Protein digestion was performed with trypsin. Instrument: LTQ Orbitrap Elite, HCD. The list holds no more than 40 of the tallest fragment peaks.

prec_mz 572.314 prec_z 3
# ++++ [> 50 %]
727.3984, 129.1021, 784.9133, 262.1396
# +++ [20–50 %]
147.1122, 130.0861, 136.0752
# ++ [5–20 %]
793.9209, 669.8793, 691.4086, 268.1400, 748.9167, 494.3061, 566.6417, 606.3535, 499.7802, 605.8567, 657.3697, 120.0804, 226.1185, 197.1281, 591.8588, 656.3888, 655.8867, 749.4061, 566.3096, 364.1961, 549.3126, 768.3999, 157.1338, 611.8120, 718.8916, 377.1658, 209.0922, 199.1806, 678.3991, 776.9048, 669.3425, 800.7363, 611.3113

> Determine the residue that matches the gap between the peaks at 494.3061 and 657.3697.
The spacing comes out at 163.0636. That corresponds to tyrosine (Y), residue mass 163.0633.

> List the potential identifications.
  [Gln->pyro-Glu]-QRLIYQGRVLQDDK (99%)

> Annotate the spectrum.
129.1021 is y1-H2O+; 130.0861 is y1-NH3+; 136.0752 is imm Y; 147.1122 is y1+; 262.1396 is y2+; 268.1400 is b2+; 364.1961 is b3-NH3+; 377.1658 is y3+; 494.3061 is b4+; 499.7802 is b8++; 549.3126 is b9++; 566.3096 is p-H2O+++; 566.6417 is p-NH3+++; 605.8567 is b10++; 606.3535 is b10++ isotope; 611.3113 is y10++; 611.8120 is y10++ isotope; 657.3697 is b5+; 669.8793 is b11++; 718.8916 is b12-NH3++; 727.3984 is b12++; 768.3999 is b6-NH3+; 784.9133 is b13++

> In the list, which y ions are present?
y1, y2, y3 and y10.

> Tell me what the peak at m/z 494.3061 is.
The signal at m/z 494.3061 corresponds to b4+, namely the first 4 residues (QRLI), charge 1+.

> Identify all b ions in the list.
b2, b4, b5, b8, b9, b10, b11, b12 and b13.

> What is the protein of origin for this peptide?
Large proline-rich protein BAG6 (BAG6, P46379), residues 57 to 70.